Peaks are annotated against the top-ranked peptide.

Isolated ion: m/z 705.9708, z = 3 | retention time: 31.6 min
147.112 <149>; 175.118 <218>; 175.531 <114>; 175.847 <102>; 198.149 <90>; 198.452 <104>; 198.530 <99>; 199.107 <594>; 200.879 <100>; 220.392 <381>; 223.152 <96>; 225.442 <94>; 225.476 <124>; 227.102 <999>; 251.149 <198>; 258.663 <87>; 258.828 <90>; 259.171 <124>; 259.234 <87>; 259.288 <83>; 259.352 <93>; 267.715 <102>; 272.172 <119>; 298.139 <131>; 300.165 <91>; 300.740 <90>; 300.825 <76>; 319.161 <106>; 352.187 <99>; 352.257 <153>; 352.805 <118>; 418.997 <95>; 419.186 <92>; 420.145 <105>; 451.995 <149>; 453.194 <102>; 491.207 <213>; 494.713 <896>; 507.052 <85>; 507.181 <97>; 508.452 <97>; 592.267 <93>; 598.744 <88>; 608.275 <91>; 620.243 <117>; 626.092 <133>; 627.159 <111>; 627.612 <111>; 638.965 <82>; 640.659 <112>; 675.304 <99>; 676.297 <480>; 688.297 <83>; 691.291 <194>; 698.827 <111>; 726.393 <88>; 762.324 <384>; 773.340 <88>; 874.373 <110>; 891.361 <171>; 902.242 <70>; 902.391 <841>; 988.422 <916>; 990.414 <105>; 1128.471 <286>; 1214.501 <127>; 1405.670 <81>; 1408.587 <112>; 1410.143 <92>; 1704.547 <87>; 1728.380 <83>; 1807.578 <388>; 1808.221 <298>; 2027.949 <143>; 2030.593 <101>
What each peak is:
- y_1 +K, 147.112
- y_3 +GD, 319.161
- y_5 +GD, 491.207
- y_6 +E, 620.243
- y_7 +A, 691.291
- y_8 +A, 762.324
- y_9 +E, 891.361
- y_10 +P, 988.422
- y_10^2, 494.713
- y_12 +PE, 1214.501
- b_6, 676.297
- b_7 +P, 773.340
- b_8 +E, 902.391
- b_10 +PE, 1128.471
- b_2-NH3, 199.107
- b_13-NH3, 1408.587
- int EP, 227.102
- int PEA, 298.139
- int EPEP, 453.194
Leading candidate: KSCVEEPEPEPEAAEGDGDK 0.99
Error: -2.1 ppm
Share of listed intensity explained: 51%
Cleavages seen: 11 of 19
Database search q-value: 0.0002
Organism: Homo sapiens
Measured neutral mass: 2114.891 Da
Order not fixed by the main ion series: K1-E6, P9-E10, G16-D17, G18-D19

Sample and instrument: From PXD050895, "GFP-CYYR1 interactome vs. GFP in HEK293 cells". Derived from Homo sapiens. Proteins were digested with trypsin. Setup: Q Exactive HF-X, HCD.